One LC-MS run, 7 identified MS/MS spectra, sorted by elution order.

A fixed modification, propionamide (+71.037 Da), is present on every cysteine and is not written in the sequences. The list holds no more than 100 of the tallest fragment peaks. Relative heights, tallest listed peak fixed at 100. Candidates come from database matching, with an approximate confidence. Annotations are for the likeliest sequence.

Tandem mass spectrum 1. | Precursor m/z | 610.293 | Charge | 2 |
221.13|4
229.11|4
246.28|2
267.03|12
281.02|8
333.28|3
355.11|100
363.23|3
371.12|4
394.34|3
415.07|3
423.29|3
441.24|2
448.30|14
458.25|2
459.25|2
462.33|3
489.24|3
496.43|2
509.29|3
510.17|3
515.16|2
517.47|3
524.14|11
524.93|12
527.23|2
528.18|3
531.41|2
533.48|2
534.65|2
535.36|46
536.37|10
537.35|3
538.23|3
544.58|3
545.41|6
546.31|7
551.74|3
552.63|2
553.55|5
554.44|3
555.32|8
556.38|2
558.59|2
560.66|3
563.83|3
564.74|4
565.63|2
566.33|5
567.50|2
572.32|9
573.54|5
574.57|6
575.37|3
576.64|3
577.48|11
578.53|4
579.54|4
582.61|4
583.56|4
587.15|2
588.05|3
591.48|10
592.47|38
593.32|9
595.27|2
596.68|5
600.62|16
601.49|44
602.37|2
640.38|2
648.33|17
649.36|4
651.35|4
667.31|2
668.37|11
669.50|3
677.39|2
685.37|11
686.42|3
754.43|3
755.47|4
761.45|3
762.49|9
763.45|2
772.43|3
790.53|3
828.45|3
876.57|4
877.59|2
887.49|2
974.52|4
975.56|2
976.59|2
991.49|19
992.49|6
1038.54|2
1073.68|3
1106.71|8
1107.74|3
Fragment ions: 229.11 (b2), 246.28 (y2), 333.28 (y3), 441.24 (b4-NH3), 448.30 (y4), 458.25 (b4), 535.36 (y5), 536.37 (y5 M+1), 555.32 (b5-NH3), 556.38 (b5-NH3 M+1), 572.32 (b5), 601.49 (prec-H2O^2), 648.33 (y6), 649.36 (y6 M+1), 668.37 (b6-NH3), 669.50 (b6-NH3 M+1), 685.37 (b6), 686.42 (b6 M+1), 754.43 (b7-H2O), 755.47 (b7-NH3), 762.49 (y7), 763.45 (y7 M+1), 772.43 (b7), 876.57 (y8), 877.59 (y8 M+1), 887.49 (b8), 991.49 (y9), 992.49 (y9 M+1), 1073.68 (b10)
ID: IDDNNISN[Deamidated]SVK [confident, 99%]

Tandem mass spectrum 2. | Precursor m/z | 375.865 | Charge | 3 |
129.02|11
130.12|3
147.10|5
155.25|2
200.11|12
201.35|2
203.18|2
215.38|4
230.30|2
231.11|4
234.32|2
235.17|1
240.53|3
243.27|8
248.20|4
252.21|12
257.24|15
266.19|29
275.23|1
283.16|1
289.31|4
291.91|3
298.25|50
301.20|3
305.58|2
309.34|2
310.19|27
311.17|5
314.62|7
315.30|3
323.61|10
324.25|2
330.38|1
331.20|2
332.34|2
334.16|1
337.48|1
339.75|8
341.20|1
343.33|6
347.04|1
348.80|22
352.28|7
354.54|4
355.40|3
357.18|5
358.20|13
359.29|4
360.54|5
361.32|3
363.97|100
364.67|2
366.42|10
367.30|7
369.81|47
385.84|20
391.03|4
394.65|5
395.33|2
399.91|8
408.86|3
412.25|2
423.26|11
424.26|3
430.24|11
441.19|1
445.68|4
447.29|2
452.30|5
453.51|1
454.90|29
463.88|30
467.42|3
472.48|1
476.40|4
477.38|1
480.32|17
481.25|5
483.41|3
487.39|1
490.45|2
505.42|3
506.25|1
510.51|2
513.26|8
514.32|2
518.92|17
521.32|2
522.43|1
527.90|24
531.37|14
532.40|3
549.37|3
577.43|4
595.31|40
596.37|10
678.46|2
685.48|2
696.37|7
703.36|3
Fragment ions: 129.02 (y1-H2O), 147.10 (y1), 200.11 (b2), 257.24 (b5-H2O^2), 266.19 (b5^2), 298.25 (y5^2), 301.20 (b3), 310.19 (y2), 323.61 (b6^2), 348.80 (y6^2), 369.81 (prec-H2O^3), 412.25 (b4-H2O), 423.26 (y3), 424.26 (y3 M+1), 430.24 (b4), 454.90 (y8-H2O^2), 463.88 (y8^2), 480.32 (y4), 518.92 (y9-H2O^2), 527.90 (y9^2), 531.37 (b5), 532.40 (b5 M+1), 595.31 (y5), 596.37 (y5 M+1), 696.37 (y6), 703.36 (b7)
ID: AKTETN[Deamidated]GIYK [confident, 99%]

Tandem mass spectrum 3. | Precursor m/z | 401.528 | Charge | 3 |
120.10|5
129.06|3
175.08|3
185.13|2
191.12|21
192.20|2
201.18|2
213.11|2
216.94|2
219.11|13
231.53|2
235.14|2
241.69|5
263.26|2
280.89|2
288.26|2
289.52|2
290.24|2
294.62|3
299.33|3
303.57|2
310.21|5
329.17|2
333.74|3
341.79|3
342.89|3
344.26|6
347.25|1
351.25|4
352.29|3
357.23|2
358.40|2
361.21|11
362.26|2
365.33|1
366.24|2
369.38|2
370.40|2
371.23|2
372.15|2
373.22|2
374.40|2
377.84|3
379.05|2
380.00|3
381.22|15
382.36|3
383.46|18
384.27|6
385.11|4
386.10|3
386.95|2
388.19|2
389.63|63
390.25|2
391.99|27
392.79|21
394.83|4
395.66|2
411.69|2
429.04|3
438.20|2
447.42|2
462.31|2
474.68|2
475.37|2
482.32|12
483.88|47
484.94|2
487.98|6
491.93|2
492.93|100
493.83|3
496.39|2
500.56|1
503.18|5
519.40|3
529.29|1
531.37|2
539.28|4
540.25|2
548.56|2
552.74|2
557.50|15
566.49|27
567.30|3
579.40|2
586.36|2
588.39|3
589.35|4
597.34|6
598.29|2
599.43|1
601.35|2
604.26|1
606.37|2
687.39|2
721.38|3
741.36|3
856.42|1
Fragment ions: 120.10 (imm. F), 191.12 (a2 or y3^2), 219.11 (b2), 299.33 (y5^2), 310.21 (y2), 342.89 (y6^2), 361.21 (b7^2), 381.22 (y3), 382.36 (y3 M+1), 482.32 (y4), 483.88 (y9-H2O^2), 492.93 (y9^2), 519.40 (b5), 557.50 (y10-H2O^2), 566.49 (y10^2), 597.34 (y5), 598.29 (y5 M+1), 606.37 (b6), 721.38 (b7), 741.36 (y7)
ID: AFKN[Deamidated]GSDTAYK [confident, 99%]

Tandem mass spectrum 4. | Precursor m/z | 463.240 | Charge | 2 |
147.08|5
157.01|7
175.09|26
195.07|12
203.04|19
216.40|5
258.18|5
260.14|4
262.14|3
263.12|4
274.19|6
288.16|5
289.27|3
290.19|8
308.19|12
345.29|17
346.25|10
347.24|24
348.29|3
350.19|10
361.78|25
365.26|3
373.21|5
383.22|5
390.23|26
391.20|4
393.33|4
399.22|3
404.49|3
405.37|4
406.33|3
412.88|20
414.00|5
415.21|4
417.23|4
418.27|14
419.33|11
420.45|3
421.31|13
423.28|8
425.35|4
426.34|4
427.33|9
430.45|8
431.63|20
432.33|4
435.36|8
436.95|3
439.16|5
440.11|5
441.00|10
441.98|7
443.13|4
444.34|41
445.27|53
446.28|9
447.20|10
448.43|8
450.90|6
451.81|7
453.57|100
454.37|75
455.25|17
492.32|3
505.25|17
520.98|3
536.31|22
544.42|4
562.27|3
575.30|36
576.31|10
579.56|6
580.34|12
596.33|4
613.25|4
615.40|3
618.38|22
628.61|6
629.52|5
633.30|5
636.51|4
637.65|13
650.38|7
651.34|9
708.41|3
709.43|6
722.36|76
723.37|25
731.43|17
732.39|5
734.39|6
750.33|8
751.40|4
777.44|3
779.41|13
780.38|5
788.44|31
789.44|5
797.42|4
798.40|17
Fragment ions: 147.08 (y1), 195.07 (b2), 258.18 (y2-H2O), 290.19 (b3-H2O), 308.19 (b3), 373.21 (y3-NH3), 390.23 (y3), 391.20 (y3 M+1), 421.31 (b4), 505.25 (y4), 536.31 (b5), 618.38 (y5), 633.30 (b6-NH3), 650.38 (b6), 731.43 (y6), 732.39 (y6 M+1), 779.41 (b7), 780.38 (b7 M+1), 788.44 (y7), 789.44 (y7 M+1)
ID: HGIIN[Deamidated]NEK [probable, 90%]; alternatively HGIINN[Deamidated]EK [unlikely, 10%]
These differ only in where the modification sits.

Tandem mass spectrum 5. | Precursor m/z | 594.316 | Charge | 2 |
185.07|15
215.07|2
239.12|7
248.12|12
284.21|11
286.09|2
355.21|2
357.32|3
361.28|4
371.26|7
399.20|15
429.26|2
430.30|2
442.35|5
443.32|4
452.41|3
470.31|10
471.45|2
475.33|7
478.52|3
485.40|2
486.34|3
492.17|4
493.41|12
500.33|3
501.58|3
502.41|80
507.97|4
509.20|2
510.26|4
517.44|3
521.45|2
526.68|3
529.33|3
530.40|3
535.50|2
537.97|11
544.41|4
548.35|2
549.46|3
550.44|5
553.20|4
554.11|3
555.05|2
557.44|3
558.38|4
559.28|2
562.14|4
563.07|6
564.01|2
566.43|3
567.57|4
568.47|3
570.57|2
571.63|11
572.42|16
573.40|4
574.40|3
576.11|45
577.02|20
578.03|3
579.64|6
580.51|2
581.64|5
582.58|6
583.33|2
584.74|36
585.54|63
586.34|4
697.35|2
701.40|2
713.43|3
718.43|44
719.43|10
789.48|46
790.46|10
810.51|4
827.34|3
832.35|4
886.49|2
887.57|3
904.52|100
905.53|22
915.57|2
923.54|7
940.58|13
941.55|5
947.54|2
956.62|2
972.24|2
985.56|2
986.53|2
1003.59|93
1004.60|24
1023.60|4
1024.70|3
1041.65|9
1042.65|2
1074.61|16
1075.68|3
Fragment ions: 185.07 (b2), 248.12 (y2), 284.21 (b3), 361.28 (y3), 371.26 (a4), 399.20 (b4), 452.41 (b5-H2O), 470.31 (b5), 471.45 (b5 M+1), 475.33 (y4), 493.41 (y9-H2O^2), 502.41 (y9^2), 537.97 (y10^2), 572.42 (y5-NH3), 573.40 (y5-NH3 M+1), 585.54 (prec-H2O^2), 701.40 (y6-NH3), 713.43 (b7), 718.43 (y6), 719.43 (y6 M+1), 789.48 (y7), 790.46 (y7 M+1), 810.51 (b8-NH3), 886.49 (y8-H2O), 904.52 (y8), 905.53 (y8 M+1), 923.54 (b9-NH3), 940.58 (b9), 941.55 (b9 M+1), 985.56 (y9-H2O), 1003.59 (y9), 1004.60 (y9 M+1), 1023.60 (b10-H2O), 1041.65 (b10), 1042.65 (b10 M+1), 1074.61 (y10), 1075.68 (y10 M+1)
ID: IAVDAENNLTK [confident, 99%]

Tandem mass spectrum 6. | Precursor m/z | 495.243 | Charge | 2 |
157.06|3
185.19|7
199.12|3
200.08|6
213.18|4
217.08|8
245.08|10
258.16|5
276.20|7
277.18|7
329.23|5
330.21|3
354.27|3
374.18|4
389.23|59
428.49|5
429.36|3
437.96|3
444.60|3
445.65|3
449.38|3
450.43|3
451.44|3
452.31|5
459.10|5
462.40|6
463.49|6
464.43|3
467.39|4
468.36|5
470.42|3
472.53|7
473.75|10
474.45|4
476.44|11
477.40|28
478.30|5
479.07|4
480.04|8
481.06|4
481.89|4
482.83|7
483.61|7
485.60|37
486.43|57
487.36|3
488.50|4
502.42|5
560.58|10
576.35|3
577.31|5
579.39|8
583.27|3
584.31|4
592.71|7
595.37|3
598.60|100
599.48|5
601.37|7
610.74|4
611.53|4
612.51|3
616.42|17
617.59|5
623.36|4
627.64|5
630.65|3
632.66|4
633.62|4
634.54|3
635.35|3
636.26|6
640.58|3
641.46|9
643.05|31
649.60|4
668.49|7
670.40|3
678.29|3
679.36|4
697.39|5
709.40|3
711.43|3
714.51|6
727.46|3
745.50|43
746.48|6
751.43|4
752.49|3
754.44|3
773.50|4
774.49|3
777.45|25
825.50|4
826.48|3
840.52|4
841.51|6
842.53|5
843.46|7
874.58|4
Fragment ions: 245.08 (b2), 258.16 (y2-H2O), 276.20 (y2), 374.18 (b3), 389.23 (y3), 486.43 (prec-H2O^2), 502.42 (y4), 583.27 (b5-H2O), 584.31 (b5-NH3), 601.37 (b5), 616.42 (y5), 617.59 (y5 M+1), 697.39 (b6-NH3), 727.46 (y6-H2O), 745.50 (y6), 746.48 (y6 M+1), 843.46 (b7), 874.58 (y7)
ID: N[Deamidated]EENILEK [confident, 99%]

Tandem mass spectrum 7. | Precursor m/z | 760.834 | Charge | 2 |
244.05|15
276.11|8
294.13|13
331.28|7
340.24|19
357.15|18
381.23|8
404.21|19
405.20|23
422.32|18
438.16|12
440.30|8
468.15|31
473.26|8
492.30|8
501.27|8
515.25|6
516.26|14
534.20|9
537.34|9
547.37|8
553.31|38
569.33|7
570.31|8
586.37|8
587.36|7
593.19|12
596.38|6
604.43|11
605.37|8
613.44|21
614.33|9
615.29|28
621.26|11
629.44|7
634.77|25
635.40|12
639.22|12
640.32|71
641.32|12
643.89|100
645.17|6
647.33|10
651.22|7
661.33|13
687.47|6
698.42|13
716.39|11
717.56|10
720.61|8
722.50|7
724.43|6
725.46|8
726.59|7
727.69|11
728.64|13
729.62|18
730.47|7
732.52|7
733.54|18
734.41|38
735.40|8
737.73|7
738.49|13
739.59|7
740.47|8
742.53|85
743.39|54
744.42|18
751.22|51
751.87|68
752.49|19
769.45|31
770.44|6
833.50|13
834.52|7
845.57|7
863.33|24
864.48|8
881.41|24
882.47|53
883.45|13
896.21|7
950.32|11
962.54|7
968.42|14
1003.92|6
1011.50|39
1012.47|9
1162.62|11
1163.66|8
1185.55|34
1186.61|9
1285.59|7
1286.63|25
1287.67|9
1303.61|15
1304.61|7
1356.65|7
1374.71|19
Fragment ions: 381.23 (y3), 438.16 (y4), 492.30 (b4-H2O), 553.31 (y5), 621.26 (b5-H2O), 639.22 (b5), 640.32 (y6), 641.32 (y6 M+1), 643.89 (y11^2), 724.43 (a6), 734.41 (b6-H2O), 735.40 (b6-H2O M+1), 751.87 (prec-H2O^2), 769.45 (y7), 770.44 (y7 M+1), 863.33 (b7-H2O), 881.41 (b7), 882.47 (y8), 883.45 (y8 M+1), 968.42 (b8), 1011.50 (y9), 1012.47 (y9 M+1), 1185.55 (y10), 1186.61 (y10 M+1), 1285.59 (b11-H2O), 1286.63 (y11), 1287.67 (y11 M+1), 1303.61 (b11), 1304.61 (b11 M+1), 1356.65 (b12-H2O), 1374.71 (b12)
ID: SFTCELESN[Deamidated]GYAK [confident, 98%]

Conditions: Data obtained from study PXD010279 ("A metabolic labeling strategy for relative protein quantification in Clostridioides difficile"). The specimen is from Clostridioides difficile 630. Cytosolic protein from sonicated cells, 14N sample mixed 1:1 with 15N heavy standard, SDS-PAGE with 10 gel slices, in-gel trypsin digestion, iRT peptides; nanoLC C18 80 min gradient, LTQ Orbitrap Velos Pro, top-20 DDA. The sample: strain: 630Δerm; material: cells; extract: cytosolic protein fraction; medium: brain heart infusion (BHI) complex medium; time: late exponential phase; internal standard: 15N-labelled cells grown on 15N-CDCM. Digest: trypsin. Spectra were recorded on LTQ Orbitrap Velos using CID fragmentation. Fragment m/z values are accurate only to about 0.5.